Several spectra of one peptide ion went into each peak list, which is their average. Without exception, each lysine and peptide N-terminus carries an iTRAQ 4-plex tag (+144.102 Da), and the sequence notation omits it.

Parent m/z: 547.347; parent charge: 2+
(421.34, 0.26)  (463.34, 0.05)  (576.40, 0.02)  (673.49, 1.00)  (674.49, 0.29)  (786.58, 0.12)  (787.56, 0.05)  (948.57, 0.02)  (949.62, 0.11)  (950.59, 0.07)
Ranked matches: {"YIPLTAK": "99%"}
Modifications: only the fixed ones | Chemical formula: C47[13C]6H88N10[15N]2O12 | Explained intensity: 90% | Backbone bonds with an ion: 4 of 6 | Protein's organism: Arabidopsis thaliana
Fragment matches: y5 = 673.49; y5+i = 674.49; b2 = 421.34; y6 = 786.58; y3 = 463.34; y6+i = 787.56; y4 = 576.40

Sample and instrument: The sample was sourced from Arabidopsis thaliana. The fragmentation method was CID. Fragments were measured at unit resolution, so match them within 0.5 m/z.